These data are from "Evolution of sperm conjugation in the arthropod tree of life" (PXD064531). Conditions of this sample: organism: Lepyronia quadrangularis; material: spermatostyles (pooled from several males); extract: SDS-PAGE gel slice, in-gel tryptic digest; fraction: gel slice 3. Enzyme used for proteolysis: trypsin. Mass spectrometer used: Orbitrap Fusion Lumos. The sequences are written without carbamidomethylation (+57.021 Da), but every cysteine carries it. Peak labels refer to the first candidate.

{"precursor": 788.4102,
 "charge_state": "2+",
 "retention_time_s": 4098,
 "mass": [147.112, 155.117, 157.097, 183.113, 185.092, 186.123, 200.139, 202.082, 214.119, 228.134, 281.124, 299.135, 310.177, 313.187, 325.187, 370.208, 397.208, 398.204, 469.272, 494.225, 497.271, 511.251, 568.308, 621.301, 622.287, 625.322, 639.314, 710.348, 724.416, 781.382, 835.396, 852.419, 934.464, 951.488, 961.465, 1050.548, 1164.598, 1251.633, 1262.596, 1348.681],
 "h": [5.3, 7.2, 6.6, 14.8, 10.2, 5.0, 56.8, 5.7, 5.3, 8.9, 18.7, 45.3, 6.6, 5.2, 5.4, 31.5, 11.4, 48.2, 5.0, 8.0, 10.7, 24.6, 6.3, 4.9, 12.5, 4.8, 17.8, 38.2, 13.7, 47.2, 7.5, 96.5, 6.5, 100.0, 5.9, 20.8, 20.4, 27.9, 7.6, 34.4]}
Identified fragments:
* 147.112 = y_1
* 310.177 = y_2
* 397.208 = y_3
* 511.251 = y_4
* 639.314 = y_5
* 710.348 = y_6
* 781.382 = y_7
* 852.419 = y_8
* 951.488 = y_9
* 1050.548 = y_10
* 1164.598 = y_11
* 1251.633 = y_12
* 1348.681 = y_13
* 228.134 = b_2
* 325.187 = b_3
* 625.322 = b_6
* 494.225 = y_4-NH3
* 621.301 = y_5-H2O
* 622.287 = y_5-NH3
* 835.396 = y_8-NH3
* 934.464 = y_9-NH3
* 200.139 = a_2
* 157.097 = internal PS-CO
* 185.092 = internal PS
* 186.123 = internal NV-CO
* 202.082 = internal SN
* 214.119 = internal NV
* 281.124 = internal PSN-H2O
* 299.135 = internal PSN
* 313.187 = internal NVV
* 398.204 = internal PSNV
* 497.271 = internal PSNVV
* 568.308 = internal PSNVVA
Sequences that fit:
#1 NLPSNVVAAAQNSYK, 99%
Chemical formula: C68H110N20O23 | Precursor error: +0.4 ppm | Share of listed intensity explained: 90% | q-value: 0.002 | From protein: Triosephosphate isomerase (g.35302, A0A1B6FCS1) | Measured neutral mass: 1574.806 Da | Cleavage: one end was not made by the enzyme